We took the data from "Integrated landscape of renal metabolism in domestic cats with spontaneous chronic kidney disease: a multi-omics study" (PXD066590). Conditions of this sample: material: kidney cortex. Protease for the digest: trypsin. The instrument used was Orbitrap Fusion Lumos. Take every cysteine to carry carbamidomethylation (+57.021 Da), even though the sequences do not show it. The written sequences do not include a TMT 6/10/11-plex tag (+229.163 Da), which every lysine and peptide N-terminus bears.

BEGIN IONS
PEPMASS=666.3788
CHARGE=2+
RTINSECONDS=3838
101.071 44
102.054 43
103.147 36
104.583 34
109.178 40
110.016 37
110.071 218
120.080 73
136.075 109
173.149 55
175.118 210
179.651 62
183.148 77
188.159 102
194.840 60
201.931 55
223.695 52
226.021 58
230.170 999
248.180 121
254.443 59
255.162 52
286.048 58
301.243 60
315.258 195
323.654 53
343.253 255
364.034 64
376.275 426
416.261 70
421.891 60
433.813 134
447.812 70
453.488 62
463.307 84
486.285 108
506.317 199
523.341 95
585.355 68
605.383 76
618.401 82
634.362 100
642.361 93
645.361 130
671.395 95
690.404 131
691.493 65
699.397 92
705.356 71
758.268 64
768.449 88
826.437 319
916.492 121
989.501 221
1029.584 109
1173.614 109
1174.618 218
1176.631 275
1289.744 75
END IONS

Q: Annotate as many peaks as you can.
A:
m/z 175.118: y1 +R
m/z 416.261: y3 +LQ
m/z 642.361: y5 +PE
m/z 826.437: y7 +PS
m/z 989.501: y8 +Y
m/z 343.253: b1 +I
m/z 506.317: b2 +Y
m/z 690.404: b4 +PS
m/z 916.492: b6 +PE
m/z 1029.584: b7 +L
m/z 585.355: b3-H2O
m/z 315.258: a1
m/z 101.071: imm(Q)
m/z 102.054: imm(E)
m/z 136.075: imm(Y)
m/z 230.170: cleaved tag

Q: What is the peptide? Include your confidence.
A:
#1 IYPSPELQR (confidence 99%)

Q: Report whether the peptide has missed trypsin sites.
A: Zero.

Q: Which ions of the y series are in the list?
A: y1, y3, y5, y7 and y8.

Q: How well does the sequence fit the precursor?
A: That is an error of -1.3 ppm, since the calculated m/z is 666.3797.

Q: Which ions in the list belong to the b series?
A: b1, b2, b4, b6 and b7.